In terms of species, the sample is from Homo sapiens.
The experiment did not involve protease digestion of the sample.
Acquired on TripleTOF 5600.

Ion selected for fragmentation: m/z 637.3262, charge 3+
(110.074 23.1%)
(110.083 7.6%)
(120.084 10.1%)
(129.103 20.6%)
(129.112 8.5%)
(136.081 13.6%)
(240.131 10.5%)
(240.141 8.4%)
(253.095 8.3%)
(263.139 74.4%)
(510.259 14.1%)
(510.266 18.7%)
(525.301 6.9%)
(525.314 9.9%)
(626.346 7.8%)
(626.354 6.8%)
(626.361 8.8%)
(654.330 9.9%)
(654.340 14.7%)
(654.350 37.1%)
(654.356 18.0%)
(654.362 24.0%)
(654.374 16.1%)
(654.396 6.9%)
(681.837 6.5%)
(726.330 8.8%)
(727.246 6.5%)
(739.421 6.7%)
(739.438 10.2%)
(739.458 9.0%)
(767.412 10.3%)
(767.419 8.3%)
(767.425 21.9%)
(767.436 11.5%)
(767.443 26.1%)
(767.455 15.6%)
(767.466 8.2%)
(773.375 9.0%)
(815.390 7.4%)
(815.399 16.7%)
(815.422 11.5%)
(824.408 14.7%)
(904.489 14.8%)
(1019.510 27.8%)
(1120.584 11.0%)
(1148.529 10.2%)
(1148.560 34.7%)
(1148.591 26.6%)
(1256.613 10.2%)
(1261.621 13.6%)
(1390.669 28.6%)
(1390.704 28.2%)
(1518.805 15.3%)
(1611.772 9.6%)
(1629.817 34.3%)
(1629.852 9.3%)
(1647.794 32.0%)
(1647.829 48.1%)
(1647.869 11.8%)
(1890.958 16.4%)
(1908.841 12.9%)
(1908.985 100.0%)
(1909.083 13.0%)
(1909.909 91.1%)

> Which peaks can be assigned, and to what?
110.074 -> immonium H | 129.112 -> a1 | 263.139 -> y2 | 510.266 -> b9^2 | 525.314 -> b5 | 626.361 -> a6 | 654.356 -> b6 | 767.443 -> b7 | 815.422 -> b14-H2O^2 | 824.408 -> b14^2 | 904.489 -> b8 | 1019.510 -> b9 | 1148.560 -> b10 | 1256.613 -> y10 | 1390.704 -> b12 | 1518.805 -> b13 | 1629.817 -> b14-H2O | 1647.829 -> b14

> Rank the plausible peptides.
RPSLAELHDELEKEPF [confident]

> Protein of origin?
Solute carrier family 12 member 2 (SLC12A2, P55011), residues 240 to 255.

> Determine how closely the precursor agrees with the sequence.
The calculated m/z is 637.3267, so the error is -0.7 ppm.

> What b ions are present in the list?
b5, b6, b7, b8, b9, b10, b12, b13 and b14.